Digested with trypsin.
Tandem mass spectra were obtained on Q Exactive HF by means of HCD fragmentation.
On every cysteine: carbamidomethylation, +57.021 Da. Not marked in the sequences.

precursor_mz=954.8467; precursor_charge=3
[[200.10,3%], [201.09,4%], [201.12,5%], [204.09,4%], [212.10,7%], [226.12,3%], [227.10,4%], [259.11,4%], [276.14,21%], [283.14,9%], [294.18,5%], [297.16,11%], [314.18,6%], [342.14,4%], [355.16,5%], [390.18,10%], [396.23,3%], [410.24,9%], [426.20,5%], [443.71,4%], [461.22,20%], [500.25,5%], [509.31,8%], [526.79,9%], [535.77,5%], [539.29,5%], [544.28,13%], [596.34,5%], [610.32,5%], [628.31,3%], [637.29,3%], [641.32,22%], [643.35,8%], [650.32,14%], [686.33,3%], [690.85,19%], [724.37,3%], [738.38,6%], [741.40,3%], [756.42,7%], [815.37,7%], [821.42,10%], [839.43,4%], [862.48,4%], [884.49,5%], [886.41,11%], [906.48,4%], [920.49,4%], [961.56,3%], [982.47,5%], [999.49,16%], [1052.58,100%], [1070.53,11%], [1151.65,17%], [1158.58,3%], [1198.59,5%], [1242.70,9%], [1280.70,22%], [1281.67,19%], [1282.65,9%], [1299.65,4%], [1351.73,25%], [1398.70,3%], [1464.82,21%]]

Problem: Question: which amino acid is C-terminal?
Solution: K, lysine.

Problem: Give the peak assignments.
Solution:
  1052.58 y9
  1351.73 y12
  1280.70 y11
  276.14 b2
  1464.82 y13
  461.22 b4
  1151.65 y10
  999.49 b9
  544.28 y4
  1070.53 b10
  886.41 b8
  297.16 internal APQ
  390.18 b3
  410.24 internal PAQL
  283.14 internal NAP
  526.79 y9^2
  643.35 y5
  509.31 internal PAQLV
  815.37 b7
  314.18 internal EAL
  355.16 internal PQE
  1198.59 b11
  610.32 internal PQEALA
  539.29 internal PQEAL
  426.20 internal APQE
  596.34 internal PAQLVS
  294.18 y2
  201.12 internal TV
  884.49 y7
  982.47 b9-NH3
  201.09 internal EA
  259.11 b2-NH3
  226.12 internal PQ
  1398.70 b13
  200.10 internal AQ
  686.33 b6
  396.23 internal VPAQ

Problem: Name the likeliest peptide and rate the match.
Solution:
  FQNAPQEALAQTVLAEVPAQLVSYFK (confidence 0.99)

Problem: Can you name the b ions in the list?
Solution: b2, b3, b4, b6, b7, b8, b9, b10, b11 and b13.

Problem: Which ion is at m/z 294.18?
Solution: The m/z 294.18 peak is y2, meaning the last 2 residues (FK), charge 1+.

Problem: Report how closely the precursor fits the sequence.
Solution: Using the theoretical m/z of 954.8394, one obtains an error of +7.7 ppm.

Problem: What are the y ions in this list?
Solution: y2, y4, y5, y7, y9, y10, y11, y12 and y13.